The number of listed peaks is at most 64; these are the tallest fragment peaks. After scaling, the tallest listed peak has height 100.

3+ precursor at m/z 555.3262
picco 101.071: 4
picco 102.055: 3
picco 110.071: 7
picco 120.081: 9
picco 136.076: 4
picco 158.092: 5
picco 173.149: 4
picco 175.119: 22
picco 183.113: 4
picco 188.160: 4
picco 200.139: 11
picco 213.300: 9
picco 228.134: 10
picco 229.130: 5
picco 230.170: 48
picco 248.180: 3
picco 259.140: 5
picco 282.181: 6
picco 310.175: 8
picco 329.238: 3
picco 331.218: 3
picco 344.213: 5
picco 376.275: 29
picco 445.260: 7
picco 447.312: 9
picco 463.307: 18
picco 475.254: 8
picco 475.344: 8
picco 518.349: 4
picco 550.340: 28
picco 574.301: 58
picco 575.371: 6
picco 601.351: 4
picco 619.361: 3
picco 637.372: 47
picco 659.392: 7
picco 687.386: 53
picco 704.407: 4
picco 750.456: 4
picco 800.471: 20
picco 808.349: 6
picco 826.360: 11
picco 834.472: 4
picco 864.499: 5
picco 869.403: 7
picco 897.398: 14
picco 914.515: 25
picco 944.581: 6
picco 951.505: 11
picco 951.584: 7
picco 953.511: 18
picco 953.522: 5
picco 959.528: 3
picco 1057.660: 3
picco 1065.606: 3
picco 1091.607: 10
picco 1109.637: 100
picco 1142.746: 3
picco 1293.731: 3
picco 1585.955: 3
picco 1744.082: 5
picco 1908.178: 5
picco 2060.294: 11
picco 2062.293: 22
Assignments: y(1) = 376.275 | y(2) = 463.307 | y(3) = 550.340 | y(4) = 637.372 | y(5) = 750.456 | y(6) = 864.499 | b(1) = 331.218 | b(2) = 445.260 | b(3) = 574.301 | b(4) = 687.386 | b(5) = 800.471 | b(6) = 914.515 | y(4)-H2O = 619.361 | y(9)-H2O^2+ = 601.351 | a(4) = 659.392 | imm(E) = 102.055 | tag ion = 230.170
Matches:
  [+229.1629]-TNELINISSSK[+229.1629], probability 99%
Modified residues: a TMT 6/10/11-plex tag on the N-terminus and a TMT 6/10/11-plex tag on K11
Molecular formula: C66[13C]8H128N16[15N]2O24
Theoretical neutral mass: 1662.9558 Da
Intensity explained: 46%
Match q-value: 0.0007
Precursor neutral mass: 1662.957 Da
Residues the ladder does not order: none

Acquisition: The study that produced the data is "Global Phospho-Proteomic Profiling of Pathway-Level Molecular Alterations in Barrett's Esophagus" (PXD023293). Sample source (organism): Homo sapiens. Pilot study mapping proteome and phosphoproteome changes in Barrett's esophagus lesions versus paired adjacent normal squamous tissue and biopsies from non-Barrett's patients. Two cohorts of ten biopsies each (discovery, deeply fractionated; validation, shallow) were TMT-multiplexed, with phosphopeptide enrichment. Sample conditions: material: esophageal biopsy; multiplexed: Barrett's esophagus, paired adjacent normal and non-Barrett's control biopsies. The proteins were cleaved with trypsin. Mass spectrometer: Q Exactive HF-X. Fragment peaks have been charge-reduced to 1+ wherever their charge could be determined.